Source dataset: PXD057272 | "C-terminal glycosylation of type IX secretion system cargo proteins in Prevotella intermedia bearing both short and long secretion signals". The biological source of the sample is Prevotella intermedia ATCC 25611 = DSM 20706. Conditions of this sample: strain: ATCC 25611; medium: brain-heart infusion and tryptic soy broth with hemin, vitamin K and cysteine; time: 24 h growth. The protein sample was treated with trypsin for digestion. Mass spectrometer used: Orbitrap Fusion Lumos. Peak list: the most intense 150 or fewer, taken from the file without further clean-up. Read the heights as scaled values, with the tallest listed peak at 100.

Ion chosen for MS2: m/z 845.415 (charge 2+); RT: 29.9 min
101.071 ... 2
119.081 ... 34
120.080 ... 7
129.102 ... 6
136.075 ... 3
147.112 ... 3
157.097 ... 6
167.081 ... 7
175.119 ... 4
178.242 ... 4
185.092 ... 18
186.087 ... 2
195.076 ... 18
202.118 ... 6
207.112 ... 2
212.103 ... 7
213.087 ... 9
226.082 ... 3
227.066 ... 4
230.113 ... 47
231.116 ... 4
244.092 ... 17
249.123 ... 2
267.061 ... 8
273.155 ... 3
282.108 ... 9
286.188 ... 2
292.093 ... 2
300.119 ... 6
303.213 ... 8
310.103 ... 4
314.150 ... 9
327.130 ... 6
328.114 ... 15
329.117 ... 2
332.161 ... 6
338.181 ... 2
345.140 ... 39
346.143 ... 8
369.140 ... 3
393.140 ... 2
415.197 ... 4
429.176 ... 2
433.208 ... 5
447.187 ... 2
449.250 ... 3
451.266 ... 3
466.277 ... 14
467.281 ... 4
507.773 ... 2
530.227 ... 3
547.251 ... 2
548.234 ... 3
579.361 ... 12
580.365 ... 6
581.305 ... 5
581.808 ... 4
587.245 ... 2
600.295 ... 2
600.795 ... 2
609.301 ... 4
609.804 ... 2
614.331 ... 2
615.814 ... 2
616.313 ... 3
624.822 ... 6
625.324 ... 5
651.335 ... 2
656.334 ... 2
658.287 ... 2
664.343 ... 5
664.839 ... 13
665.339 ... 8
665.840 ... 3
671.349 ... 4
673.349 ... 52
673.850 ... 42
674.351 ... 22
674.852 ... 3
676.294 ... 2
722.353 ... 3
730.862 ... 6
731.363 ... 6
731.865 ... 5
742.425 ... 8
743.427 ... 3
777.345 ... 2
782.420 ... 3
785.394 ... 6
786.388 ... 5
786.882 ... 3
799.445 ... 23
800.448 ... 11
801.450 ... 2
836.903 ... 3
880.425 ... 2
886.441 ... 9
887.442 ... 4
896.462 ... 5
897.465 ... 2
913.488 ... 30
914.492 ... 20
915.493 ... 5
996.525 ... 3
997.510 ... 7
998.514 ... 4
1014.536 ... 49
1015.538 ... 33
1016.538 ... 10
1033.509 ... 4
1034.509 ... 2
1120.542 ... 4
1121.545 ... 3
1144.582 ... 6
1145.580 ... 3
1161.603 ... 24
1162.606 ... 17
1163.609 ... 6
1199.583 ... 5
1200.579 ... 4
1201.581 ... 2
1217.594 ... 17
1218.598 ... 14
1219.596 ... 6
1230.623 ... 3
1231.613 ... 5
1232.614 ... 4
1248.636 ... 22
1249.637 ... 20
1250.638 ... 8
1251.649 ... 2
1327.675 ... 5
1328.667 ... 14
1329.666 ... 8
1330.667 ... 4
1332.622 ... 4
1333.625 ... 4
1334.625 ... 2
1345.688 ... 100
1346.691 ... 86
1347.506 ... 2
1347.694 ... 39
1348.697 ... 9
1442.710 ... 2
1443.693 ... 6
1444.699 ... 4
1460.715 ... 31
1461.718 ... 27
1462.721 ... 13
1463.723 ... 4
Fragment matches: 147.11 y1; 303.21 y2; 466.28 y3; 579.36 y4; 742.43 y5; 799.45 y6; 913.49 y7; 1014.54 y8; 507.77 y8^2; 1161.60 y9; 581.31 y9^2; 1248.64 y10; 624.82 y10^2; 1345.69 y11; 673.35 y11^2; 1460.72 y12; 730.86 y12^2; 230.11 b2; 345.14 b3; 676.29 b6; 777.35 b7; 129.10 y1-H2O; 286.19 y2-NH3; 449.25 y3-NH3; 782.42 y6-NH3; 896.46 y7-NH3; 996.53 y8-H2O; 997.51 y8-NH3; 1144.58 y9-NH3; 1230.62 y10-H2O; 1231.61 y10-NH3; 615.81 y10-H2O^2; 616.31 y10-NH3^2; 1327.68 y11-H2O; 1328.67 y11-NH3; 664.34 y11-H2O^2; 664.84 y11-NH3^2; 1442.71 y12-H2O; 1443.69 y12-NH3; 722.35 y12-NH3^2; 212.10 b2-H2O; 213.09 b2-NH3; 327.13 b3-H2O; 328.11 b3-NH3; 658.29 b6-H2O; 202.12 a2; 836.90 prec-NH3^2; 157.10 internal PS-CO; 167.08 internal PS-H2O; 185.09 internal PS; 244.09 internal QD; 249.12 internal FT; 282.11 internal DPS-H2O; 300.12 internal DPS; 314.15 internal PSF-H2O; 332.16 internal PSF; 433.21 internal PSFT; 447.19 internal DPSF; 547.25 internal PSFTN; 101.07 imm Q; 120.08 imm F; 136.08 imm Y; 231.12 b2 iso1; 329.12 b3-NH3 iso1; 346.14 b3 iso1; 467.28 y3 iso1; 580.37 y4 iso1; 581.81 y9^2 iso1; 625.32 y10^2 iso1; 665.34 y11-NH3^2 iso1; 665.84 y11-NH3^2 iso2; 673.85 y11^2 iso1; 674.35 y11^2 iso2; 674.85 y11^2 iso3; 731.36 y12^2 iso1; 731.87 y12^2 iso2; 743.43 y5 iso1; 800.45 y6 iso1; 801.45 y6 iso2; 897.47 y7-NH3 iso1; 914.49 y7 iso1; 915.49 y7 iso2; 998.51 y8-NH3 iso1; 1015.54 y8 iso1; 1016.54 y8 iso2; 1145.58 y9-NH3 iso1; 1162.61 y9 iso1; 1163.61 y9 iso2; 1232.61 y10-NH3 iso1; 1249.64 y10 iso1; 1250.64 y10 iso2; 1251.65 y10 iso3; 1329.67 y11-NH3 iso1; 1330.67 y11-NH3 iso2; 1346.69 y11 iso1; 1347.69 y11 iso2; 1348.70 y11 iso3; 1444.70 y12-NH3 iso1; 1461.72 y12 iso1; 1462.72 y12 iso2; 1463.72 y12 iso3
Rank 1: TQDPSFTNGYIYRK
Certainty: firm, 99%
PTMs: none | Elemental formula: C76H112N20O24 | Matched intensity: 84% | Backbone bonds with an ion: 12 of 13 | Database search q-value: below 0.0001